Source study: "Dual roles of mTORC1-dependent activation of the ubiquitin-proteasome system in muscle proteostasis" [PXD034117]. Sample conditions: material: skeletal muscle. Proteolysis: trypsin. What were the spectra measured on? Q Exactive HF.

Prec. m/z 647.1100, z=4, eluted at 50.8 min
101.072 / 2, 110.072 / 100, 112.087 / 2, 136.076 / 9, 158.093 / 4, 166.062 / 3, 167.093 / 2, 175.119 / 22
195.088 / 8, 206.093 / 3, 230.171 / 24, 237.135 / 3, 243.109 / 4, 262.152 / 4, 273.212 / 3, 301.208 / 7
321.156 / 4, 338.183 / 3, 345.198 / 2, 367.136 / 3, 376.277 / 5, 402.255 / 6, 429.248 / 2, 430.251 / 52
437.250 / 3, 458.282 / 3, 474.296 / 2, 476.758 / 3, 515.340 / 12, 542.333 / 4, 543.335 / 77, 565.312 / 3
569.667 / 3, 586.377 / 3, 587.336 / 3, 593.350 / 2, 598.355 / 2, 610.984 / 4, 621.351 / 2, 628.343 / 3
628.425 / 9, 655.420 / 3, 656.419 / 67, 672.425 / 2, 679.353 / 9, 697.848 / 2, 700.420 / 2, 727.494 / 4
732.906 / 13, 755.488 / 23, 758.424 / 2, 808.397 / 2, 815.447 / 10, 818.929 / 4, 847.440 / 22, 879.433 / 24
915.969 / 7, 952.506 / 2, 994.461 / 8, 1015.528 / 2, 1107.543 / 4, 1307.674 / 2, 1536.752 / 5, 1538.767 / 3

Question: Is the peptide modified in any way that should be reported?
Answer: Yes, it has a TMT 6/10/11-plex tag on the N-terminus and a TMT 6/10/11-plex tag on K10.

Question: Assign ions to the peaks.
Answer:
immonium Q 101.07
immonium H 110.07
immonium R-17 112.09
immonium Y 136.08
y1-17 158.09
int(HG-28) 167.09
y1 175.12
int(HG) 195.09
tag ion 230.17
int(VH) 237.14
int(NQ) 243.11
a1 273.21
b1 301.21
y2-17 321.16
y2 338.18
int(HGGD) 367.14
a2 402.26
b2 430.25
y3 437.25
a3 515.34
b3 543.34
y4 565.31
b12^3 569.67
int(DK[+229.1629]L) 586.38
int(GGDK[+229.1629]) 587.34
b13^3 593.35
y14^3 610.98
a4 628.43
b4 656.42
y5 679.35
a5 727.49
y10^2 732.91
b5 755.49
y6 808.40
y12^2 818.93
y13^2 847.44
y7 879.43
y14^2 915.97
y8 994.46
y9 1107.54

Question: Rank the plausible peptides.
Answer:
  [+229.1629]-AELLVHGGDK[+229.1629]LDAENQVYR (high, 99%)

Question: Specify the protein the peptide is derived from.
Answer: Obscurin (Obscn, A2AAJ9), residues 7391 to 7409.

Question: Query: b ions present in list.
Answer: b1, b2, b3, b4, b5, b12 and b13.